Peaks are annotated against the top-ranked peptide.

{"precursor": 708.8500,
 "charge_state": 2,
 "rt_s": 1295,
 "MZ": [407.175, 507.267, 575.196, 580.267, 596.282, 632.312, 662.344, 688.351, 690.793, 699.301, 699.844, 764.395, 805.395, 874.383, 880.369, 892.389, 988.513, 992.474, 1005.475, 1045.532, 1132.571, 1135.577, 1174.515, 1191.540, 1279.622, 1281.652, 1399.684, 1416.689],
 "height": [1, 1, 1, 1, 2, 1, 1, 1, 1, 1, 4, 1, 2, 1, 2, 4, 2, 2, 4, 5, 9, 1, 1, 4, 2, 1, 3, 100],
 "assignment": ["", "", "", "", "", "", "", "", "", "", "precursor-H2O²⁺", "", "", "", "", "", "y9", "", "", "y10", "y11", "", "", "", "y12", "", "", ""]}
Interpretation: HFSGPGAQAFLER
Probability: 85%
Alternatives: n/a
PTMs: none
Formula: C64H93N19O18
Calculated monoisotopic mass: 1415.6946 Da
Mass error: -6.5 ppm
Share of listed intensity explained: 13%
Backbone bonds with an ion: 4 of 12
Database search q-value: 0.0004
Neutral mass: 1415.685 Da
Cleavage: one end was not made by the enzyme
Order not fixed by the main ion series: P5-R13

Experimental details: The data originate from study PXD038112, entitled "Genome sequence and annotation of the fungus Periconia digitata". Taxonomy: Periconia digitata. The sample: strain: Y3 (CNCM I-4278); material: mycelium. Proteins were proteolysed with trypsin. MS instrument: timsTOF Pro.